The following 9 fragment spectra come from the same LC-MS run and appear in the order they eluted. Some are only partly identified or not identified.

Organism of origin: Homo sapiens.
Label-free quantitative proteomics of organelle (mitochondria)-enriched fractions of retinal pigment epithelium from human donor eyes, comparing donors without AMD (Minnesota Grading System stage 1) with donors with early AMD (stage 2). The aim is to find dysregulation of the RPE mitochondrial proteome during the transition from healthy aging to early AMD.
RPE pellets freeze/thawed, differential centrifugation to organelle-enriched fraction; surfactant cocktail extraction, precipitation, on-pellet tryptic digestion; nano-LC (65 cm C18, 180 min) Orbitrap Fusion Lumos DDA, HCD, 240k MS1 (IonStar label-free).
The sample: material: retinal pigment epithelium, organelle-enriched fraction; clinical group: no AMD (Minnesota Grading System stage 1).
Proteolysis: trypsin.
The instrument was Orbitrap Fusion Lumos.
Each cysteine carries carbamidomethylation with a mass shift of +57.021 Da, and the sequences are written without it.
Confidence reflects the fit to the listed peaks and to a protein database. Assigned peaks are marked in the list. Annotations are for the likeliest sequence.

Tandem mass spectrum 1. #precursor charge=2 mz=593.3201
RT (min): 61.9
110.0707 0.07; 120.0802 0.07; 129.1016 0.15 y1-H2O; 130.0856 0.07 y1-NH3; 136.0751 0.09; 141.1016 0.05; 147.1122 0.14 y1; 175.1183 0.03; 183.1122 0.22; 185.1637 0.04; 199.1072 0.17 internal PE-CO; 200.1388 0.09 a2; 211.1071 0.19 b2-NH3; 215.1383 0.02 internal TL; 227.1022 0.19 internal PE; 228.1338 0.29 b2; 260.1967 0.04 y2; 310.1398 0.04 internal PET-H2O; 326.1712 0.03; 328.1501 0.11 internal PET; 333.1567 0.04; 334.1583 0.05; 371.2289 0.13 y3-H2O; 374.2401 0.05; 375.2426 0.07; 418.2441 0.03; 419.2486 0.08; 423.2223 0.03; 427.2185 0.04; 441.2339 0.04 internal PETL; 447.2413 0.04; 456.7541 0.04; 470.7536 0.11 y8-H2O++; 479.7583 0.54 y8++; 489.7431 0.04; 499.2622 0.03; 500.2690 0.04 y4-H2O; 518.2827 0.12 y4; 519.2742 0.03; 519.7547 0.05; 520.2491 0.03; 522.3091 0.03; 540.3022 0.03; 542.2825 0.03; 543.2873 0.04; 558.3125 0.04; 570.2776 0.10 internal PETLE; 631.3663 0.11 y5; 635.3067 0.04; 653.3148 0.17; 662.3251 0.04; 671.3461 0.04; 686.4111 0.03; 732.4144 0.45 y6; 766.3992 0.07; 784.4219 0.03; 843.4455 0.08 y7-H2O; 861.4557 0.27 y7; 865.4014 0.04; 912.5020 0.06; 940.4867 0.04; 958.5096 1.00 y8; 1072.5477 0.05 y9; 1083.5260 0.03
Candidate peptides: {"INPETLET[+27.9949]IK": "90%"}

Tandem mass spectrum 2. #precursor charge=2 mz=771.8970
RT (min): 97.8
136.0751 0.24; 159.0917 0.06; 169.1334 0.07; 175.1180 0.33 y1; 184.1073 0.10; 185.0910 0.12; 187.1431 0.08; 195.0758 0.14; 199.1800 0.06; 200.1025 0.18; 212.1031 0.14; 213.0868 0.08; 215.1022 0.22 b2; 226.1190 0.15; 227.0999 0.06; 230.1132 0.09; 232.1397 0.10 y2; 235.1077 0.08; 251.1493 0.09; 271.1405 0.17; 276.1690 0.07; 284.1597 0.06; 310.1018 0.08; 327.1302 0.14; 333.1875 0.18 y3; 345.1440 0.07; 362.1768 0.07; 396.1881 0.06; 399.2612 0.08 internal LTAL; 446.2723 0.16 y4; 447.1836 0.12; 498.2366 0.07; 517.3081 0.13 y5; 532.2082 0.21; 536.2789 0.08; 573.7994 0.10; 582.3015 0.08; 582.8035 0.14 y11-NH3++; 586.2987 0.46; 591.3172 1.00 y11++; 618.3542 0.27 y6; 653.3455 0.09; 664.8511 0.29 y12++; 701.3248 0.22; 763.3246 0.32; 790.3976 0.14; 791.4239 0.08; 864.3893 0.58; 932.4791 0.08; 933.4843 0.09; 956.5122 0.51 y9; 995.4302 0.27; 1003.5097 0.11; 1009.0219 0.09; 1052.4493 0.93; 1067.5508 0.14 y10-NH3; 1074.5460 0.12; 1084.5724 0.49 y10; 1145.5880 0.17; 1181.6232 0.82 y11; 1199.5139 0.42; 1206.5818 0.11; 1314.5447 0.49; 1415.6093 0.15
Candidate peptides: {"VDFPQD[-18.0106]QLTALTGR": "85%"}

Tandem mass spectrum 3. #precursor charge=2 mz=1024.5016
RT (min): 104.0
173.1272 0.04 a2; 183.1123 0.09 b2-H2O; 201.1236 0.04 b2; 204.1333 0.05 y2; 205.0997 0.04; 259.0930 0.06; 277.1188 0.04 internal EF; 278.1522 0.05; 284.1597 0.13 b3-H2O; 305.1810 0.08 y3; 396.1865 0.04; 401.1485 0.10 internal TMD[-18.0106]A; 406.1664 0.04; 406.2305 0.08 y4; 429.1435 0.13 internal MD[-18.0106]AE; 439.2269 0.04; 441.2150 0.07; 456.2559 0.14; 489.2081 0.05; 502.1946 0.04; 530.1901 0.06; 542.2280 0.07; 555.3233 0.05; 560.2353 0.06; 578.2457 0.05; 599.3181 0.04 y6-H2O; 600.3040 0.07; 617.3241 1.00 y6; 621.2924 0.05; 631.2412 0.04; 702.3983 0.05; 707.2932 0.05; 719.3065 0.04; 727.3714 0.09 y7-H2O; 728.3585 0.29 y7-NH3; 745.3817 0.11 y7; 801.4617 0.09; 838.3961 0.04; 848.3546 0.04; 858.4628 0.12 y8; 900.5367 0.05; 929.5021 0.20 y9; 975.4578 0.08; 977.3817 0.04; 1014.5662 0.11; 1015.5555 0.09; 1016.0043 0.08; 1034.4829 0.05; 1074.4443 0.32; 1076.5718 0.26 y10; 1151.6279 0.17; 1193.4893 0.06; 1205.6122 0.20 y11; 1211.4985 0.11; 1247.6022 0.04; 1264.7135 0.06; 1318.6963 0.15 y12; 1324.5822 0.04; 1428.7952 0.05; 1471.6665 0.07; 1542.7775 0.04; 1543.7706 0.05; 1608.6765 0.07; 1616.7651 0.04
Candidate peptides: {"VTTMD[-18.0106]AELEFAIQPNTTGK": "60%", "VTT[-18.0106]MDAELEFAIQPNTTGK": "15%", "VTTMDAE[-18.0106]LEFAIQPNTTGK": "5%", "VT[-18.0106]TMDAELEFAIQPNTTGK": "5%"}

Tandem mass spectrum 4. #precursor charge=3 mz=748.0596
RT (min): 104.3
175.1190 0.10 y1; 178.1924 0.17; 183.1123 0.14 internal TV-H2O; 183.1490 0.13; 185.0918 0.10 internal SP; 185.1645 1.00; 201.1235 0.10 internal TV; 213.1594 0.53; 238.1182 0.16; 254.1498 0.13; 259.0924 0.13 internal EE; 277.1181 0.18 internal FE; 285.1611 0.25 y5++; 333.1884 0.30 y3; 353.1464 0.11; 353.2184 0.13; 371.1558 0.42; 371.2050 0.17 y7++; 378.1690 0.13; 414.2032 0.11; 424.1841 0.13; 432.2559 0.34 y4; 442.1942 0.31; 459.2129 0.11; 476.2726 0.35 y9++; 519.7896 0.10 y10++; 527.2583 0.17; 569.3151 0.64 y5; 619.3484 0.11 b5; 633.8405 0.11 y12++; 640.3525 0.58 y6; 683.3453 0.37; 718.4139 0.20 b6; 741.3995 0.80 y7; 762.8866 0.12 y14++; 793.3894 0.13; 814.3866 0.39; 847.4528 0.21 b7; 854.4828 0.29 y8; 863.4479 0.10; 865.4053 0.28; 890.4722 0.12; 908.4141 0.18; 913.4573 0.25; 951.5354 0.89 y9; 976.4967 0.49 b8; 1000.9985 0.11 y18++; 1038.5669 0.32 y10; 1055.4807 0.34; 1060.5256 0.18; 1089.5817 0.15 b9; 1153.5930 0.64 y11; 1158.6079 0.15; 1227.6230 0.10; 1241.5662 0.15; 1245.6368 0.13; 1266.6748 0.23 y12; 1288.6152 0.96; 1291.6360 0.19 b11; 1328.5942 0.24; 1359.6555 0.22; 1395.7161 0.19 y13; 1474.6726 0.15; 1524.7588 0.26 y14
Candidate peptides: {"KLFETVEELS[+27.9949]SPLTAHVTGR": "90%"}

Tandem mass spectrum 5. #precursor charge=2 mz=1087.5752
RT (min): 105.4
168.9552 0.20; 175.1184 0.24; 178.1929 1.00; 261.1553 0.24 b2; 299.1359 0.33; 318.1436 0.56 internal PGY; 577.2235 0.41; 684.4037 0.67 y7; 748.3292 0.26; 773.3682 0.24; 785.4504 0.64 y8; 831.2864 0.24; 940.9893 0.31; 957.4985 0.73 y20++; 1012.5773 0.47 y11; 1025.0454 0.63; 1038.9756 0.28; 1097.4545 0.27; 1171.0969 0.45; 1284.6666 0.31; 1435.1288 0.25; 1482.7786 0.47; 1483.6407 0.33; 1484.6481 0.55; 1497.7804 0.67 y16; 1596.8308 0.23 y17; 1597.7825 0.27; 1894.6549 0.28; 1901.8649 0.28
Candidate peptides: {"FLPGYVGGIQ[+0.9840]EGAVTPAGVVNK": "85%"}

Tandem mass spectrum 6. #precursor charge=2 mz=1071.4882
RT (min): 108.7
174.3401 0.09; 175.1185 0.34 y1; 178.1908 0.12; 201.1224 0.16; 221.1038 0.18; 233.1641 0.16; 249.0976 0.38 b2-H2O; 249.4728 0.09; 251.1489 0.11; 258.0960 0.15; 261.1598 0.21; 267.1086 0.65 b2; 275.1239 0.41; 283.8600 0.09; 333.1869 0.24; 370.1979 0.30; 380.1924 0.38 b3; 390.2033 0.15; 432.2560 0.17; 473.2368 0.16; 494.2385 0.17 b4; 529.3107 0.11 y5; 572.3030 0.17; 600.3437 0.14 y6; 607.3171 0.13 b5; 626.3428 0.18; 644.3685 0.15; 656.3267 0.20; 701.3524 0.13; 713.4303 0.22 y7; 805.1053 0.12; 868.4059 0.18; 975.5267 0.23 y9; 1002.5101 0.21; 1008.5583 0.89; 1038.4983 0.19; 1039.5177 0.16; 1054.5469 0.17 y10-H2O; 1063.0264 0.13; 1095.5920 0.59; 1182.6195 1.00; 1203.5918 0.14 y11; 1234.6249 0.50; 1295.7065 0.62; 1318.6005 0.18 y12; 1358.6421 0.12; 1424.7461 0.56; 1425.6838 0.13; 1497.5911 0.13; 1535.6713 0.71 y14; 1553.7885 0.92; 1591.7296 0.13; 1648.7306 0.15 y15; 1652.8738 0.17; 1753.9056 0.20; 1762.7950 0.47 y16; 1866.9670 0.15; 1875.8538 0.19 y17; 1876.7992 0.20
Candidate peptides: {"EHINLGCDMD[-18.0106]FDIAGPSIR": "80%"}

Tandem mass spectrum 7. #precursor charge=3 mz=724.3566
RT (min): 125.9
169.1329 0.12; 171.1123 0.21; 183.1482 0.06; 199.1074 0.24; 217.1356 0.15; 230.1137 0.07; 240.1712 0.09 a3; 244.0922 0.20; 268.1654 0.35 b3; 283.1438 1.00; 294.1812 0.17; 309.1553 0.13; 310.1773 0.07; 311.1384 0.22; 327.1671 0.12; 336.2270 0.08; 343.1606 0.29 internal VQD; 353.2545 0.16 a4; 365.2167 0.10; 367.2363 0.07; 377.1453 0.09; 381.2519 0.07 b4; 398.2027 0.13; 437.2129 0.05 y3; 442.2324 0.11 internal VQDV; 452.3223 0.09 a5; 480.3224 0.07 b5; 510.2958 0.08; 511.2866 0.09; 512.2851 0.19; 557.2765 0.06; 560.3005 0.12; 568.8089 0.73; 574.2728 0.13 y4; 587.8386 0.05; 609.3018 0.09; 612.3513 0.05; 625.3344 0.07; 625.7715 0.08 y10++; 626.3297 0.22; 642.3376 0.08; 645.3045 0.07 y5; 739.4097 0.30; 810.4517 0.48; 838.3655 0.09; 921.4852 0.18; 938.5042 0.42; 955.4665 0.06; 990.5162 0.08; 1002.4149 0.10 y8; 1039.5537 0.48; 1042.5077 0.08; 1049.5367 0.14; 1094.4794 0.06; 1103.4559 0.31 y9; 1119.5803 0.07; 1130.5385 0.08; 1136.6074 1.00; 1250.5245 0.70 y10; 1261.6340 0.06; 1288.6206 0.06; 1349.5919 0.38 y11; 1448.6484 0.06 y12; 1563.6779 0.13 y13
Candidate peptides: {"GPLLVQDVVFTD[-18.0106]EMAHFDR": "70%", "GPLLVQDVVFTDE[-18.0106]MAHFDR": "10%"}

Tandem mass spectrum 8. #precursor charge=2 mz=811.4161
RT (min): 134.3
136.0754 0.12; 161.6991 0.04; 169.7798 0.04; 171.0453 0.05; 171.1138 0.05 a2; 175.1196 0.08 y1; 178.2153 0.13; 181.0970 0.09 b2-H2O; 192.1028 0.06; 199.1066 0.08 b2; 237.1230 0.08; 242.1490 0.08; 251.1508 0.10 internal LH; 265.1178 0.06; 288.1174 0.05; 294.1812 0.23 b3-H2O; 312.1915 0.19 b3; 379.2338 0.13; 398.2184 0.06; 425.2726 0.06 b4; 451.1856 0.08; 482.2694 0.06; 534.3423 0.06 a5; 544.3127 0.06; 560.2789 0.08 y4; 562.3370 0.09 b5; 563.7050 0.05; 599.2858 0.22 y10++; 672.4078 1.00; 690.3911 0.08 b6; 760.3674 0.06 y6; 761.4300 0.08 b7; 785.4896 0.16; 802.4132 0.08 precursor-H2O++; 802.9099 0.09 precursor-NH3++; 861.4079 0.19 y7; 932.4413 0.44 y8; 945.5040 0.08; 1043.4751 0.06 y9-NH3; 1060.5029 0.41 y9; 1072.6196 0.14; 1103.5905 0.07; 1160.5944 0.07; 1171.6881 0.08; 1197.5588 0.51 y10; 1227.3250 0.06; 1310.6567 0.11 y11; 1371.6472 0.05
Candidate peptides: {"PTLLHQATAEQQER": "99%"}

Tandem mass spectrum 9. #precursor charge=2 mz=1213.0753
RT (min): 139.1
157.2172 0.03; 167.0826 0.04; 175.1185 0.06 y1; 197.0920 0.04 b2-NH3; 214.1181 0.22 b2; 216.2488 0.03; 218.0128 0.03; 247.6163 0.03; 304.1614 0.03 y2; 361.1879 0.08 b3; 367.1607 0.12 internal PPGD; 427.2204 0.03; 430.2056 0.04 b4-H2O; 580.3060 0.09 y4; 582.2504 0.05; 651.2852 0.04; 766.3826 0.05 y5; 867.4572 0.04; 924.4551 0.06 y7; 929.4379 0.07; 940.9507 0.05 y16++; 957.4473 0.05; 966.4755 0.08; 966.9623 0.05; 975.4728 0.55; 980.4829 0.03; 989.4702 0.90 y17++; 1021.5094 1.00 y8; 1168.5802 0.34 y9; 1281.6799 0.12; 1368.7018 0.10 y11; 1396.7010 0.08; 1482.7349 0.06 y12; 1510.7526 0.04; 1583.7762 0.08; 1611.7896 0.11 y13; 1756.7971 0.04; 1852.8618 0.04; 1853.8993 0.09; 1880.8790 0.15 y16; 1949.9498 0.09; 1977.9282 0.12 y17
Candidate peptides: {"VNFSPPGDT[+27.9949]NSLFPGTWYLER": "60%", "VNFSPPGDTNS[+27.9949]LFPGTWYLER": "25%"}